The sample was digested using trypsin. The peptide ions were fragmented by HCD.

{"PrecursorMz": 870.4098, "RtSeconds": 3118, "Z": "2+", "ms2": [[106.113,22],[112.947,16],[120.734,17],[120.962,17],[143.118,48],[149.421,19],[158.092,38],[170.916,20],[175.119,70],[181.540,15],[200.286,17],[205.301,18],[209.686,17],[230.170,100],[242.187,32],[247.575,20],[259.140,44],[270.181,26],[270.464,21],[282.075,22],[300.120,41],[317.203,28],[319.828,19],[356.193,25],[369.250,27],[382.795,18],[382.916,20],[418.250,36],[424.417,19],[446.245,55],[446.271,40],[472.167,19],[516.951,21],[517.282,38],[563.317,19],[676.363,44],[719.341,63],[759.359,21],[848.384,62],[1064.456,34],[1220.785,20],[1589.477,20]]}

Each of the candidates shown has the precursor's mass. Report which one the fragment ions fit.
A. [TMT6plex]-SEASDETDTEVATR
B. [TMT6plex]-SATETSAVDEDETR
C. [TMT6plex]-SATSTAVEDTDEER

A
Ion types: b and y; matched: 9 for A, 2 for B and 2 for C.

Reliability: firm, 99%
Fragment ions:
ion	m/z
cleaved tag	230.170
y1	175.119
b5	719.341
b6	848.384
b2	446.245
y6	676.363
y2-17	259.140
y4	446.271
y1-17	158.092
b3	517.282
a2	418.250
b8	1064.456
b1	317.203